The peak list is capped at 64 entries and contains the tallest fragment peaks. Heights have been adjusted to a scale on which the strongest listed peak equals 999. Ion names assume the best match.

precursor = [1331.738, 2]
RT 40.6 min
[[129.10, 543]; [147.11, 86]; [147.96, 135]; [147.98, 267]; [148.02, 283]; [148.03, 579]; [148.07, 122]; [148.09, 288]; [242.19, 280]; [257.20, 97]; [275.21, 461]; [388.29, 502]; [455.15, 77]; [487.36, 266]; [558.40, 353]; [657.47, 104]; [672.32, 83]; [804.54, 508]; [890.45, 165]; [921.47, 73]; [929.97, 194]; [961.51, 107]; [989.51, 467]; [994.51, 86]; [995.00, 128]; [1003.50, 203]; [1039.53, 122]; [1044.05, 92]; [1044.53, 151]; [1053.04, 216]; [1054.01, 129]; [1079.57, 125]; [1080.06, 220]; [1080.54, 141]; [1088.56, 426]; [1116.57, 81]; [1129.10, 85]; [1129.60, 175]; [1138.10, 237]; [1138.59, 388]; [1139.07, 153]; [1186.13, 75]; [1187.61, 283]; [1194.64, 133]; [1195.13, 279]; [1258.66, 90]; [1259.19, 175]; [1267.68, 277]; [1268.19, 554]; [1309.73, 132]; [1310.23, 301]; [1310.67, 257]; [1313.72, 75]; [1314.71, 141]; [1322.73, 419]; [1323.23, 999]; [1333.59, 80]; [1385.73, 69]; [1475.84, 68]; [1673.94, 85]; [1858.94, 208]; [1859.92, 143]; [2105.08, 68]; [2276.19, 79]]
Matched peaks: 147.11 y(1) +K, 275.21 y(2) +K, 388.29 y(3) +L, 487.36 y(4) +V, 558.40 y(5) +A, 657.47 y(6) +V, 804.54 y(7) +F, 1475.84 y(14), 1673.94 y(16) +PT, 890.45 b(9), 989.51 b(10) +V, 1187.61 b(12) +PT, 1385.73 b(14) +PT, 1858.94 b(19), 929.97 b(19) 2+, 1003.50 b(20) 2+ +F, 2105.08 b(21) +V, 1053.04 b(21) 2+, 1088.56 b(22) 2+ +A, 1138.10 b(23) 2+ +V, 1194.64 b(24) 2+ +L, 1258.66 b(25) 2+ +K, 129.10 y(1)-H2O, 257.20 y(2)-H2O, 921.47 b(19)-NH3 2+, 994.51 b(20)-H2O 2+, 995.00 b(20)-NH3 2+, 1044.05 b(21)-H2O 2+, 1044.53 b(21)-NH3 2+, 1080.06 b(22)-NH3 2+, 1129.10 b(23)-H2O 2+, 1129.60 b(23)-NH3 2+, 1186.13 b(24)-NH3 2+, 1322.73 p-H2O 2+, 1323.23 p-NH3 2+, 242.19 internal LK
Candidate peptides:
  GSLNGASFRVPTPTGSLTDFVAVLKK (90%)
Elemental formula: C120H196N32O36
Intensity explained: 61%
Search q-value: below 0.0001
From protein: Glyceraldehyde-3-phosphate dehydrogenase (Amuc_1417, B2UKW7)
Species: Akkermansia muciniphila
Precursor neutral mass: 2661.461 Da
Order not shown by the fragments: G1-R9, P11-T12, P13-T14, G15-D19

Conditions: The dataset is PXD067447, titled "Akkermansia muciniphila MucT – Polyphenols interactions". Taxonomy: Akkermansia muciniphila ATCC BAA-835. Conditions of this sample: strain: MucT (ATCC BAA-835); material: cells; medium: basal medium; treatment: vehicle control; time: 21 h. Digestion of the proteins employed trypsin. Setup: Orbitrap Exploris 480, HCD.